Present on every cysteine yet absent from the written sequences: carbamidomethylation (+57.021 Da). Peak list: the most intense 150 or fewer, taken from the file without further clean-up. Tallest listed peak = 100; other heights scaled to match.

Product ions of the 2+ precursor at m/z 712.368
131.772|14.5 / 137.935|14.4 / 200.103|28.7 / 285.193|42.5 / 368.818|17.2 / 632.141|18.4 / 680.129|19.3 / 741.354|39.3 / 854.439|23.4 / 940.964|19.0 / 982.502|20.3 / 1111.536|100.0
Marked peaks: 741.354 [y6], 854.439 [y7 +L], 982.502 [y8 +Q], 1111.536 [y9 +E], 200.103 [b3 +AGA]
Best match: AGAIEQLTQHAER
Match confidence: 0.90
PTMs: none
Formula: C59H98N20O21
Calculated mass: 1422.7215 Da
Explained intensity: 59%
Cleavages seen: 5 of 12
From protein: Signal recognition particle receptor FtsY (ftsY, A0A060HW94)
Observed mass: 1422.721 Da

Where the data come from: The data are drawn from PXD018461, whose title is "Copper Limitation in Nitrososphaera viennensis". Taxon: Nitrososphaera viennensis EN76. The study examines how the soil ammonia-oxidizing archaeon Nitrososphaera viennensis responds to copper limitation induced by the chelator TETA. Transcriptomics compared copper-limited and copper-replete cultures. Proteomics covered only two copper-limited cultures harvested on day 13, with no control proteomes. The sample: strain: EN76; material: cells; treatment: copper limitation (TETA chelator); time: 13 days; extract: TRIzol protein extract. The proteins had been digested by trypsin. The data come from Q Exactive Plus. Fragment m/z values are singly charged equivalents where a charge could be assigned, and as recorded otherwise.